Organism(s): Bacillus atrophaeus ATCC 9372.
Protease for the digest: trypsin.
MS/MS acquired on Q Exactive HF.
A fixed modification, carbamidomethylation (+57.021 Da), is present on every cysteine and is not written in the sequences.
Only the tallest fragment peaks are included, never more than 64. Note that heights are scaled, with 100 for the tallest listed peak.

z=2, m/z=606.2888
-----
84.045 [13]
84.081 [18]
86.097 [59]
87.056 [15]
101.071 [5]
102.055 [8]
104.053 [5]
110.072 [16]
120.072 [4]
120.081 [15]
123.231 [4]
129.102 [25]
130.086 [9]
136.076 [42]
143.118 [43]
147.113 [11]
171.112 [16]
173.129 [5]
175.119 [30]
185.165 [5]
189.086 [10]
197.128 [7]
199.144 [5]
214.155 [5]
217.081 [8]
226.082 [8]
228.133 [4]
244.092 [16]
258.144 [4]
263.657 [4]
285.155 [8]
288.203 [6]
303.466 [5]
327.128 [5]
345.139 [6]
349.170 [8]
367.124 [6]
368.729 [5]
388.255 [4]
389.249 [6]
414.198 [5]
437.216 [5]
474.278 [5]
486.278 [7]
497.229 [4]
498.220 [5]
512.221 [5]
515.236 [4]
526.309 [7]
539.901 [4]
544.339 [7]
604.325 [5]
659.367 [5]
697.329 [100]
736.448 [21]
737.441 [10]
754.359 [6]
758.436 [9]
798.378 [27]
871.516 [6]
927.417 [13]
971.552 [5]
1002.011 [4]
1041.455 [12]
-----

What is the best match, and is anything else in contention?
GLNETPYFDR (0.99)

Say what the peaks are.
E-18 immonium at 84.045, L/I immonium at 86.097, N immonium at 87.056, E immonium at 102.055, F immonium at 120.081, Y immonium at 136.076, a2 at 143.118, b2 at 171.112, y1 at 175.119, internal NE-18 at 226.082, internal LN at 228.133, internal NE at 244.092, b3 at 285.155, internal NET-18 at 327.128, internal NET at 345.139, y5^2+ at 349.170, b4 at 414.198, y3 at 437.216, b5-18 at 497.229, b5-17 at 498.220, y5 at 697.329, y6 at 798.378, y7 at 927.417, y8 at 1041.455

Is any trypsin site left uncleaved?
Zero missed sites.